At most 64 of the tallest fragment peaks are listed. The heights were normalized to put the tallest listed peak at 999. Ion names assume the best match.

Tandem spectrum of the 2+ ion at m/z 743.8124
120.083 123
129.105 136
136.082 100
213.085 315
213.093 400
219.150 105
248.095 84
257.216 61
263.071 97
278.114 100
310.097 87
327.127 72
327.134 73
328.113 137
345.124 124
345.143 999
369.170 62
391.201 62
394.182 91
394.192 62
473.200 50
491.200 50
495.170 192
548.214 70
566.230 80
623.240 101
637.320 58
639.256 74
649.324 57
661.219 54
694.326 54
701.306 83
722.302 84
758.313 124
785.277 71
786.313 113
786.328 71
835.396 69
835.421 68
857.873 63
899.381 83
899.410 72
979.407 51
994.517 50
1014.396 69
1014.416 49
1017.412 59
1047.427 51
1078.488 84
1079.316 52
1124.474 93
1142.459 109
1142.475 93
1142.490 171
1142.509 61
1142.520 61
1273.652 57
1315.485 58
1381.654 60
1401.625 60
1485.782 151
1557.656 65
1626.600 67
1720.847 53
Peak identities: y3 +PDN (345.143) | y4 +Q (473.200) | y6 +LD (701.306) | b3 +FVM[Oxidation] (394.182) | b5 +DG (566.230) | b6 +G (623.240) | b7 +Y (786.313) | b8 +L (899.410) | b9 +D (1014.416) | b10 +Q (1142.475) | y3-H2O (327.127) | y3-NH3 (328.113) | b4-H2O (491.200) | b5-H2O (548.214) | b8-CH4SO (835.396) | b10-CH4SO (1078.488) | b10-H2O (1124.474) | a2 (219.150) | int. GGY (278.114) | int. GGYL (391.201) | imm. F (120.083)
Peptide matches:
* FVM[Oxidation]DGGYLDQPDN | almost certain
Chemical formula: C64H91N15O24S
Calculated monoisotopic mass: 1485.6082 Da
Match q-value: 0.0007
Source protein: Insulin receptor (INSR, P06213)
Protein's organism: Homo sapiens
Precursor neutral mass: 1485.610 Da

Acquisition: Origin (species): Homo sapiens. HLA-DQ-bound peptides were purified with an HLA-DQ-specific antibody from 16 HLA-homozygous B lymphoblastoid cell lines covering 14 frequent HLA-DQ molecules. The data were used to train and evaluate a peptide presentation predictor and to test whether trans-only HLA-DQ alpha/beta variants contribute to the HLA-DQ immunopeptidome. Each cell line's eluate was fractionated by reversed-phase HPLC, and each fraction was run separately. These peptides were analyzed without prior protease digestion. MS/MS acquired on TripleTOF 5600.